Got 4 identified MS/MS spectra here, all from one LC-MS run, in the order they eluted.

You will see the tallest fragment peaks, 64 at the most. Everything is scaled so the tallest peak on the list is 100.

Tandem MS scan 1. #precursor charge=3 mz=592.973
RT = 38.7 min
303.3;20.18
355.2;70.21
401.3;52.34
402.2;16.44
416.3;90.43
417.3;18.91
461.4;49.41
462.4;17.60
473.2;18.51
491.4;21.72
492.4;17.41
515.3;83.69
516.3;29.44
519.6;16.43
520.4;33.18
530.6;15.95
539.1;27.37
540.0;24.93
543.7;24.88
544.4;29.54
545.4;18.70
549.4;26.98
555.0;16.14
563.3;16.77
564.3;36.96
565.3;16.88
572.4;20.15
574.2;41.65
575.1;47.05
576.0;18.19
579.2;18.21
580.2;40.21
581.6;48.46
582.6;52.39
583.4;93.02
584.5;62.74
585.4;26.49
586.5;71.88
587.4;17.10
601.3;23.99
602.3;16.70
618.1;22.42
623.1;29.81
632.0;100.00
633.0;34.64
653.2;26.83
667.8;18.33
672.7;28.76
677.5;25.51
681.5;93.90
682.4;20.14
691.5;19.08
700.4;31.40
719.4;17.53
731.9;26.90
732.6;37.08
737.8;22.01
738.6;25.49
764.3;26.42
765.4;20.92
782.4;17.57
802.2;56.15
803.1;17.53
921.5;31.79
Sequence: KMNVAFEEQNAVLQR 99%
Cleavages seen: 8 of 14
Precursor neutral mass: 1775.897 Da
Order not fixed by the main ion series: K1-V4, A5-F6, E7-Q9
Matched peaks: b11^2+ at 632.0, b12^2+ at 681.5, y3 at 416.3, y4 at 515.3, y5 at 586.5, b14^2+ at 802.2, y6 at 700.4, y4 iso1 at 516.3, y11^2+ at 653.2, b13^2+ at 737.8, y2 at 303.3, b6 at 691.5, y3 iso1 at 417.3, b4 at 473.2, y5 iso1 at 587.4

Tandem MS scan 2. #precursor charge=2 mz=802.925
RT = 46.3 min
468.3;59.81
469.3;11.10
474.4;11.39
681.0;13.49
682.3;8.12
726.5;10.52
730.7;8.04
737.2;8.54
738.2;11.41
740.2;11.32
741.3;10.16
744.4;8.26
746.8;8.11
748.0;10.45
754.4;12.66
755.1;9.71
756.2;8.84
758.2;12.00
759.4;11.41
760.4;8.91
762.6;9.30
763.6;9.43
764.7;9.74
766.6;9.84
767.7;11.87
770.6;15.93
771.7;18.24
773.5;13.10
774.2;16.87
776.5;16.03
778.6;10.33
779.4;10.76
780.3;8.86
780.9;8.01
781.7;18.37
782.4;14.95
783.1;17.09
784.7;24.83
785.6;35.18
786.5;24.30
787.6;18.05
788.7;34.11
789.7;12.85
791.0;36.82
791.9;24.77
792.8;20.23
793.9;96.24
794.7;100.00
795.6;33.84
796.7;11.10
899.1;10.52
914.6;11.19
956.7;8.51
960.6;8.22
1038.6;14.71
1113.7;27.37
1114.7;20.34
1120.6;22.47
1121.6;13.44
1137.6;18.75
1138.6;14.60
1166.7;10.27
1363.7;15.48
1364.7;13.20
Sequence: QISYPYSAQVPPVR 90%
Cleavages seen: 5 of 13
Precursor neutral mass: 1603.835 Da
Order not fixed by the main ion series: Q1-I2, S3-Y4, P5-S7, A8-Q9, P11-R14
Matched peaks: parent-H2O^2+ at 793.9, y4 at 468.3, y10 at 1113.7, b10-NH3 at 1120.6, y10 iso1 at 1114.7, b10 at 1137.6, y12 at 1363.7, b9 at 1038.6, b10 iso1 at 1138.6, b10-NH3 iso1 at 1121.6, y12 iso1 at 1364.7, b4-H2O at 474.4, y4 iso1 at 469.3, y7 at 766.6

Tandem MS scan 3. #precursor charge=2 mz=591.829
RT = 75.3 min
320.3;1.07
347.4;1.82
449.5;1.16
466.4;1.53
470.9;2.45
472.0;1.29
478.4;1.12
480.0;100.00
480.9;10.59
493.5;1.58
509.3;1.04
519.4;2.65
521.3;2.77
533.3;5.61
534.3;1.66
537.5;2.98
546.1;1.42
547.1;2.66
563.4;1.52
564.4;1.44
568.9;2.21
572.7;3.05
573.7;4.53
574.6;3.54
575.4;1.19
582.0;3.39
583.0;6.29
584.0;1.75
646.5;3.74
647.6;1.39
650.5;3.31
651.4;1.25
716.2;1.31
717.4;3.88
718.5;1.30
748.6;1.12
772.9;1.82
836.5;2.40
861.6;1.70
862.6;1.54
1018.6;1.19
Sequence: [Gln->pyro-Glu]-QLPGSAIWSIK 99%
Cleavages seen: 5 of 10
Precursor neutral mass: 1181.643 Da
Order not fixed by the main ion series: Q1-L2, P3-S5, S9-K11
Matched peaks: y9^2+ at 480.0, parent-H2O^2+ at 583.0, y4 at 533.3, y6 at 717.4, y5 at 646.5, b7 at 650.5, b6 at 537.5, b6-H2O at 519.4, y9-H2O^2+ at 470.9, b8 at 836.5, y4 iso1 at 534.3, y5 iso1 at 647.6, y6 iso1 at 718.5, b7 iso1 at 651.4

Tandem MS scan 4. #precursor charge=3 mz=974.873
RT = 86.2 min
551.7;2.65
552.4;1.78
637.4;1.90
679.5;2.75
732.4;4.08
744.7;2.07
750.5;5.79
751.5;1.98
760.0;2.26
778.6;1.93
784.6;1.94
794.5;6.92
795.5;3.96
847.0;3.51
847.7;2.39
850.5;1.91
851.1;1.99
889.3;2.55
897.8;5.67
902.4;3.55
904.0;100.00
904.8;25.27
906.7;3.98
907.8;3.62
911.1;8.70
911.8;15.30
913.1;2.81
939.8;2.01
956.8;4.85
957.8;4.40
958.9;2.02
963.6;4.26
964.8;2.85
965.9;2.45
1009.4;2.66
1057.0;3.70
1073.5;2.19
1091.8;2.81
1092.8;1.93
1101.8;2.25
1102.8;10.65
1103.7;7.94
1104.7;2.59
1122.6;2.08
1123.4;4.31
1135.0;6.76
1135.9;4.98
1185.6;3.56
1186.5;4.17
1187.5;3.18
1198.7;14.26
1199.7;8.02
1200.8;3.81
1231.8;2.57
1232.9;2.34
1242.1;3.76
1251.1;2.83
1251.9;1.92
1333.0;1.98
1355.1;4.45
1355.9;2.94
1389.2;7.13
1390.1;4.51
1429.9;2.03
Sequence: KLTPELTPFVLFTGFEPVQVQQYIK 90%
Cleavages seen: 3 of 24
Precursor neutral mass: 2921.597 Da
Order not fixed by the main ion series: K1-F15, P17-V20, Q21-K25
Matched peaks: y9 at 1102.8, b16^2+ at 911.1, y9 iso1 at 1103.7, y5 at 679.5, y10 at 1231.8, y10 iso1 at 1232.9, b20^2+ at 1122.6

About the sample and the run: Species of origin: Homo sapiens. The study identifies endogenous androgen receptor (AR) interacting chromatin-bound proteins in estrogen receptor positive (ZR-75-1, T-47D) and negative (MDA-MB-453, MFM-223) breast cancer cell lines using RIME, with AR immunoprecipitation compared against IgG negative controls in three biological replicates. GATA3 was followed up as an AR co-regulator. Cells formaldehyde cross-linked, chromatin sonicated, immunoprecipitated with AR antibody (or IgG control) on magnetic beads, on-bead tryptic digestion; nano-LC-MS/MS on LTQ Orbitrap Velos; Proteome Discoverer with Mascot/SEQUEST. Experimental condition: material: breast cancer cell line chromatin; extract: chromatin immunoprecipitation (RIME). Enzymatic digestion was performed using trypsin. Acquisition: CID on LTQ Orbitrap Velos. MS2 resolution: low (0.5 m/z tolerance).